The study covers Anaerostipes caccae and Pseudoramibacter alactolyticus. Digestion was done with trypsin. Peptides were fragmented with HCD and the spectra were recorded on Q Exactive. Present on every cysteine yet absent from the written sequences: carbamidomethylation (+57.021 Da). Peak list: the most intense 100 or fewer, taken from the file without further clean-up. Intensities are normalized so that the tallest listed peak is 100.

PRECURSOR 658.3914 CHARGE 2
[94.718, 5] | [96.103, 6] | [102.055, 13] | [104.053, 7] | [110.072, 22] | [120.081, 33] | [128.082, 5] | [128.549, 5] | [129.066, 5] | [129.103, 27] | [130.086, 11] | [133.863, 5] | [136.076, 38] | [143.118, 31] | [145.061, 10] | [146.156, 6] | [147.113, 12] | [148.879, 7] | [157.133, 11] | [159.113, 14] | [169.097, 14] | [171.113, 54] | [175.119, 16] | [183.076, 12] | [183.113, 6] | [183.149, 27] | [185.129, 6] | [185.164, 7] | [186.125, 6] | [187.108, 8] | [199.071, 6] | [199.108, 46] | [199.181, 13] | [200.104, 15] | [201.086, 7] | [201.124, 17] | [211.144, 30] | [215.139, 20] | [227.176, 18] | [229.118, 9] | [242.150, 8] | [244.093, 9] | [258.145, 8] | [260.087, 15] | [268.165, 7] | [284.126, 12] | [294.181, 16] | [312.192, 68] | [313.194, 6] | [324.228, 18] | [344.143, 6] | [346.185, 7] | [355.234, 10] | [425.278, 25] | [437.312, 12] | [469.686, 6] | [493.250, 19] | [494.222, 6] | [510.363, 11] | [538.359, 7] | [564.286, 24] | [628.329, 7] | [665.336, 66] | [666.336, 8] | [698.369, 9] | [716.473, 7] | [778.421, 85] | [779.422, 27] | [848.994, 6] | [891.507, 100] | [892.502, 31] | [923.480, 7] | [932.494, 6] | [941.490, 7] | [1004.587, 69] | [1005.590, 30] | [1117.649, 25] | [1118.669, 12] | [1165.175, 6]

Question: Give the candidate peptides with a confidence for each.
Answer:
1) TPIILLTAFGNR [99%]

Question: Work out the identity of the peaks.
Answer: 175.119 = y1 | 346.185 = y3 | 493.250 = y4 | 564.286 = y5 | 665.336 = y6 | 778.421 = y7 | 891.507 = y8 | 1004.587 = y9 | 199.108 = b2 | 312.192 = b3 | 425.278 = b4 | 538.359 = b5 | 294.181 = b3-H2O | 171.113 = a2 | 510.363 = a5 | 183.149 = internal PI-CO | 199.181 = internal II-CO | 211.144 = internal PI | 215.139 = internal LT | 227.176 = internal II | 324.228 = internal PII | 437.312 = internal PIIL | 120.081 = imm F | 313.194 = b3 isotope | 666.336 = y6 isotope | 779.422 = y7 isotope | 892.502 = y8 isotope | 1005.590 = y9 isotope

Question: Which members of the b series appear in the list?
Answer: b2, b3, b4 and b5.

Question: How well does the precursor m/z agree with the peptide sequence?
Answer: +1.7 ppm, based on a calculated m/z of 658.3903.

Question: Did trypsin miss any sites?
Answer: No missed sites.

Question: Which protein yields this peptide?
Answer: 4Fe-4S binding domain protein (ANACAC_03336, B0MI82, Anaerostipes caccae), residues 82 to 93.